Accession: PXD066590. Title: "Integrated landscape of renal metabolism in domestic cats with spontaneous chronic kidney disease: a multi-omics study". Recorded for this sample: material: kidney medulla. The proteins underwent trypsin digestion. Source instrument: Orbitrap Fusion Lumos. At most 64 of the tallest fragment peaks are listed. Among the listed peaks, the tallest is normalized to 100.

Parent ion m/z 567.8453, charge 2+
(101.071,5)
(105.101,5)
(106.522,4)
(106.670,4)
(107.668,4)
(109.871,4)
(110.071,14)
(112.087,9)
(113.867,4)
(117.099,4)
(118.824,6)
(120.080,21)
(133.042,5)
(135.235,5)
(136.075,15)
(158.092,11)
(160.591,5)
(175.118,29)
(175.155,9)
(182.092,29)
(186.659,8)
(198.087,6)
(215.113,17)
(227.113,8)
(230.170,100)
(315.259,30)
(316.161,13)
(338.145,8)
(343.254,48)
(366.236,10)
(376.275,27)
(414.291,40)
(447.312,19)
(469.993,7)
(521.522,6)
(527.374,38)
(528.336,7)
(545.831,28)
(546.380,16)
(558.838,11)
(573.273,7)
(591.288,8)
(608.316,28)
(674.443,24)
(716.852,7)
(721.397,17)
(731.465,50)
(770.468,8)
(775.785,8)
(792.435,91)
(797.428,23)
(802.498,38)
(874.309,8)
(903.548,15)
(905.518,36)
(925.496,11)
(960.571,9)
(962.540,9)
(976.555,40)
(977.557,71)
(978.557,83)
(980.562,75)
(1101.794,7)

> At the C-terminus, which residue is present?
Arginine, symbol R.

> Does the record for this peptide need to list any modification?
Yes, the following: a TMT 6/10/11-plex tag on the N-terminus.

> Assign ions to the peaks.
175.118 = y1; 608.316 = y6; 721.397 = y7; 792.435 = y8; 343.254 = b1; 414.291 = b2; 527.374 = b3; 674.443 = b4; 731.465 = b5; 802.498 = b6; 903.548 = b7; 960.571 = b8; 158.092 = y1-NH3; 215.113 = y2-NH3; 316.161 = y3-NH3; 591.288 = y6-NH3; 315.259 = a1; 558.838 = prec-H2O++; 112.087 = imm. R-NH3; 120.080 = imm. F; 230.170 = intact tag

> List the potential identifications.
1) [TMT6plex]-IAIFGATGR	0.99

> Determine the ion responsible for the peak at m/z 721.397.
The m/z 721.397 peak is y7, meaning the last 7 residues (IFGATGR), charge 1+.

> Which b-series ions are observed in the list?
b1, b2, b3, b4, b5, b6, b7 and b8.

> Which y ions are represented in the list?
y1, y6, y7 and y8.

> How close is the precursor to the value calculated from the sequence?
The expected m/z is 567.8453, making the error +0.1 ppm.